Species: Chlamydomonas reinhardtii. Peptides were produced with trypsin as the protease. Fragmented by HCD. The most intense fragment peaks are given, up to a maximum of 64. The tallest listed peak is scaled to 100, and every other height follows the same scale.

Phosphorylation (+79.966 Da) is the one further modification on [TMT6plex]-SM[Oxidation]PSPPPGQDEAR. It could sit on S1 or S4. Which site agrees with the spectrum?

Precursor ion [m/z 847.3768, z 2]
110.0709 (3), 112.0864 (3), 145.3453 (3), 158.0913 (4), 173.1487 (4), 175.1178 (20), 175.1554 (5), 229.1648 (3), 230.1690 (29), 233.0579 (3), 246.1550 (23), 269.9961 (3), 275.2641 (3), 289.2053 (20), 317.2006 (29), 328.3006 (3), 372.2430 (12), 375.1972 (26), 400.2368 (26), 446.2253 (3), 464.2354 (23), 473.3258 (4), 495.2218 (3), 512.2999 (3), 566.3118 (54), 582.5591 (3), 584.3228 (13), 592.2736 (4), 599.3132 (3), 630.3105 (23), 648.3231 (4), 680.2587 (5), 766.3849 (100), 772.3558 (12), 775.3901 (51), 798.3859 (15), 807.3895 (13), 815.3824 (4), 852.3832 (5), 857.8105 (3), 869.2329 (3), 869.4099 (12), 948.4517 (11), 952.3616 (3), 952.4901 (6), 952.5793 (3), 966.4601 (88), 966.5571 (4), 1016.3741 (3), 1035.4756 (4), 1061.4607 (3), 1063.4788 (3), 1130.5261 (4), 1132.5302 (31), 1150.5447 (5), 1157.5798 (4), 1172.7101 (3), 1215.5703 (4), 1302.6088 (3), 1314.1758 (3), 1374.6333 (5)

Answer: S4 ([TMT6plex]-SM[Oxidation]PS[Phospho]PPPGQDEAR). Looking at b1 at 317.2006 and b2 at 464.2354, the match is with S4, not with S1.

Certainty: 0.99
What each peak is: 175.1178 y1 | 246.1550 y2 | 375.1972 y3 | 772.3558 y7 | 869.4099 y8 | 966.4601 y9 | 317.2006 b1 | 464.2354 b2 | 158.0913 y1-NH3 | 852.3832 y8-NH3 | 948.4517 y9-H2O | 1035.4756 y10-H3PO4 | 1132.5302 y11-H3PO4 | 400.2368 b2-CH4SO | 446.2253 b2-H2O | 630.3105 b4-H3PO4 | 289.2053 a1 | 798.3859 prec-H3PO4^2 | 592.2736 int. PPPGQD | 112.0864 imm. R-NH3 | 230.1690 cleaved tag